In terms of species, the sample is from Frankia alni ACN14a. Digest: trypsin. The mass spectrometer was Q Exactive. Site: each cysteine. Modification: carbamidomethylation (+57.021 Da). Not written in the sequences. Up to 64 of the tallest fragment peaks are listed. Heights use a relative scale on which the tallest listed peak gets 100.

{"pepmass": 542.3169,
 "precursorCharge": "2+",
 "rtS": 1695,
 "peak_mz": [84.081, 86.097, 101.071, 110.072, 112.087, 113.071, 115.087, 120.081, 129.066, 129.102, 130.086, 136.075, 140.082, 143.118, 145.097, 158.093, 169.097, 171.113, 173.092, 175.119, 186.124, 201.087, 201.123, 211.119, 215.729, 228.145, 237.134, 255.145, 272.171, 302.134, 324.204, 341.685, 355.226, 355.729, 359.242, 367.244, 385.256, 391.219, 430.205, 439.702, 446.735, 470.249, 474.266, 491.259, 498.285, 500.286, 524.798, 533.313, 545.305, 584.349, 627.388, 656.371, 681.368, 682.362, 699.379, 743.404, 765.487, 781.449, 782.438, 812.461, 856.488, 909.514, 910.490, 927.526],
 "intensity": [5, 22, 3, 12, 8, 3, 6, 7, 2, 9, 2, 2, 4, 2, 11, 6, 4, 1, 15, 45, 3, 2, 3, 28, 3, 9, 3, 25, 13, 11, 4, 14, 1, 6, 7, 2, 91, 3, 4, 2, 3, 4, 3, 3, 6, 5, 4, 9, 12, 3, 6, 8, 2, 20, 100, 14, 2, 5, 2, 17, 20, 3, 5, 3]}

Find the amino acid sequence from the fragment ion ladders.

A neutral mass of 1082.619 Da follows from the precursor at m/z 542.3169 with charge 2+.

Start at 19.018 (water plus a proton) and follow the y series from the C-terminus:
y1 175.119: +156.101 = R
y2 272.171: +97.052 = P
y3 385.256: +113.085 = L/I
y4 500.286: +115.030 = D
y(n) 656.371: +156.085 = a gap that could be R, or G + V
y(n) 743.404: +87.033 = S
y(n) 856.488: +113.084 = L/I
From the end of the y ladder to the whole peptide (MH+): 227.14 = a gap that could be A + R, or L/I + N, or Q + V

b series, read from the N-terminus, beginning at a proton (1.007):
b2 228.145: +227.138 = a gap that could be A + R, or L/I + N, or Q + V
b(n) 584.349: +356.204 = a gap, not read here
b(n) 699.379: +115.030 = D
b(n) 812.461: +113.082 = L/I
b(n) 909.514: +97.053 = P
From the last b ion to the whole peptide (MH+ - H2O): 156.10 = R

So far the sequence reads [227.138 Da]LS[156.085 Da]DLPR, with masses in place of the unread parts. L stands for leucine or isoleucine, which have the same mass.

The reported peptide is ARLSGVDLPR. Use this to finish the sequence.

Gap 227.138 -> AR (227.138)
Gap 156.085 -> GV (156.090)
Its calculated mass is 1082.620 Da, and the precursor gives 1082.619.

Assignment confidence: very strong
Assigned peaks: 699.379 b7; 385.256 y3; 175.119 y1; 211.119 b2-17; 255.145 y2-17; 86.097 immonium L/I; 856.488 y8; 812.461 b8; 743.404 y7; 272.171 y2; 228.145 b2; 533.313 prec-18(2+); 112.087 immonium R-17; 656.371 y6; 158.093 y1-17; 498.285 y9-17(2+); 500.286 y4; 324.204 b3-17; 909.514 b9; 201.123 LS internal; 584.349 b6; 367.244 y3-18; 681.368 b7-18